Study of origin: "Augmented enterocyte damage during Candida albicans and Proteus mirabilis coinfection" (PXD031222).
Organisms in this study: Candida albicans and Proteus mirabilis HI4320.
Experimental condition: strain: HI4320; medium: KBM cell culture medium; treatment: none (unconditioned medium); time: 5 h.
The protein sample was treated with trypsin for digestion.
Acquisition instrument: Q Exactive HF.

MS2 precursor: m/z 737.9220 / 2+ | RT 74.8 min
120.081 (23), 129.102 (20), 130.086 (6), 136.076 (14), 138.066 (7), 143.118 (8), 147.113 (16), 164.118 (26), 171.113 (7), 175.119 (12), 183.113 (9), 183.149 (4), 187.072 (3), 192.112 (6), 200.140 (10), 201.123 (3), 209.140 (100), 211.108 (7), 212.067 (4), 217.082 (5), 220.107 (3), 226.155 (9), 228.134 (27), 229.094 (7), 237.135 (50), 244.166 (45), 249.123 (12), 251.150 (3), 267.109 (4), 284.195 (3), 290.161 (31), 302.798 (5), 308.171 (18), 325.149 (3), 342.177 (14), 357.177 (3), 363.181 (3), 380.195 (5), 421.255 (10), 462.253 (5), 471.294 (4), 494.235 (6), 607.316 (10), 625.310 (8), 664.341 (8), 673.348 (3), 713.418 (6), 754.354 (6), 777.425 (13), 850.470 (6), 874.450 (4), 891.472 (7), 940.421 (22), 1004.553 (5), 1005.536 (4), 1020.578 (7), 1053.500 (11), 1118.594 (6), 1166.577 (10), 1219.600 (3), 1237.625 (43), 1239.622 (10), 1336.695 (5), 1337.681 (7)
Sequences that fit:
#1 LNNLGLHELNLPK [0.99]
Mods: none
Elemental formula: C66H111N19O19
Intensity explained: 32%
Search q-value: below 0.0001
Protein match: Restriction endonuclease (PMI3141, B4F0V4)
Protein positions: 525-537
Order not shown by the fragments: L1-N2, G5-L6
Annotation:
| m/z | ion |
|---|---|
| 147.11 | y1 |
| 244.17 | y2 |
| 471.29 | y4 |
| 713.42 | y6 |
| 850.47 | y7 |
| 1020.58 | y9 |
| 228.13 | b2 |
| 342.18 | b3 |
| 891.47 | b8 |
| 1004.55 | b9 |
| 1118.59 | b10 |
| 129.10 | y1-H2O |
| 130.09 | y1-NH3 |
| 226.16 | y2-H2O |
| 211.11 | b2-NH3 |
| 325.15 | b3-NH3 |
| 874.45 | b8-NH3 |
| 200.14 | a2 |
| 284.20 | internal-LGL |
| 308.17 | internal-GLH |
| 357.18 | internal-ELN |
| 380.20 | internal-LHE |
| 421.26 | internal-LGLH |
| 494.24 | internal-HELN |